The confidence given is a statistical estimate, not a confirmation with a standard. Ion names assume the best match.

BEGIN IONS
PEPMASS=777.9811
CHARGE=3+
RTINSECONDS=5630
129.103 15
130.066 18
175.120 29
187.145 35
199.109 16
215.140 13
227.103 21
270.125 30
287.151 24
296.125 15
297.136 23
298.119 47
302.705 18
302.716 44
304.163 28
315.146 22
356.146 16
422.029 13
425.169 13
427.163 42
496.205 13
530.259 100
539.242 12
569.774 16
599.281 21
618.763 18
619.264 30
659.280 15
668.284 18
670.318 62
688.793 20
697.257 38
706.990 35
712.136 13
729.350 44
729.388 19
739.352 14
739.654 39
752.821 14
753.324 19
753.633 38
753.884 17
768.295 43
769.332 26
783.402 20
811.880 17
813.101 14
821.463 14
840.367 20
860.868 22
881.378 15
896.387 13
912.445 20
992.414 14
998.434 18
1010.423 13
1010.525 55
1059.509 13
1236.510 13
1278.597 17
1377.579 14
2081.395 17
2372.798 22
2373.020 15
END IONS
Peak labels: 530.259 y4, 670.318 y6-H3PO4, 298.119 b2-NH3, 768.295 y6, 427.163 b3-NH3, 697.257 y5, 175.120 y1, 304.163 y2, 769.332 b8-H2O, 287.151 a2, 297.136 b2-H2O, 315.146 b2, 227.103 internal-PE, 599.281 y5-H3PO4, 688.793 y12-H3PO4++, 840.367 b9-H2O, 783.402 y7-H3PO4, 912.445 y8-H3PO4, 753.324 y14-H3PO4++ isotope, 618.763 y10++, 998.434 b11-H3PO4, 199.109 internal-PE-CO, 356.146 internal-PEE, 569.774 y10-H3PO4++, 659.280 b6, 881.378 y7, 752.821 y14-H3PO4++, 992.414 y8-H2O, 1010.423 y8, 1236.510 y10
Peptide candidates:
1. QWEAGSAGAAS(ph)PEELAS(ph)PEER: near certain
Mods: phosphorylation on S11 and phosphorylation on S17 | Mass error: +5.2 ppm | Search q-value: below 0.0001 | Protein: Kelch repeat and BTB domain-containing protein 11 (KBTBD11, O94819) | Position in protein: 77-97 | Protein's organism: Homo sapiens

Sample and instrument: The material is from Homo sapiens. Peptides were generated by digestion with trypsin. Instrument: Q Exactive HF; fragmentation: HCD.